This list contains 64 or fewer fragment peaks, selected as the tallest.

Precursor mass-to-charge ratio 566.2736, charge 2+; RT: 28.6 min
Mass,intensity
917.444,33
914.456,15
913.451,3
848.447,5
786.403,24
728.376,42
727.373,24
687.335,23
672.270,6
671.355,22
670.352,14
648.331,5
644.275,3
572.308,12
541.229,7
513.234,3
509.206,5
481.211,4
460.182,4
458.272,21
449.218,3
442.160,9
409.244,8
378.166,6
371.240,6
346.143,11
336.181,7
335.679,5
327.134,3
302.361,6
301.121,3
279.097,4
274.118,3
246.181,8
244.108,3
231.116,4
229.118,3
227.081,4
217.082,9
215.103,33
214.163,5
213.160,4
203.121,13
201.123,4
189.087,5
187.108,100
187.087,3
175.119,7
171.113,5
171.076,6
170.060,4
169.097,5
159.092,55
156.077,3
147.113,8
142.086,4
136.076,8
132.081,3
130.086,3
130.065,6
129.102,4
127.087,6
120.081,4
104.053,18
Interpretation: DVMVDYYVK 99%
Mods: none
Elemental formula: C52H78N10O16S
Calculated mass: 1130.5318 Da
Mass error: +0.8 ppm
Residues the ladder does not order: D1-V2
Fragment assignments: [(187.108, "a2"), (917.444, "y7"), (215.103, "b2"), (786.403, "y6"), (687.335, "y5"), (104.053, "imm. M"), (203.121, "internal-VM-CO"), (572.308, "y4"), (346.143, "b3"), (442.160, "internal-DYY"), (246.181, "y2"), (136.076, "imm. Y"), (147.113, "y1"), (409.244, "y3"), (541.229, "internal-VDYY"), (378.166, "internal-VDY"), (509.206, "internal-MVDY"), (129.102, "y1-H2O"), (231.116, "internal-VM"), (279.097, "internal-DY"), (130.086, "y1-NH3"), (327.134, "internal-YY")]

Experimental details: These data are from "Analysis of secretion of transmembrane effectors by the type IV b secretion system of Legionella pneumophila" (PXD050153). Sample species: Legionella pneumophila. The peptides result from digestion with trypsin. Mass spectrometer Q Exactive, fragmentation HCD.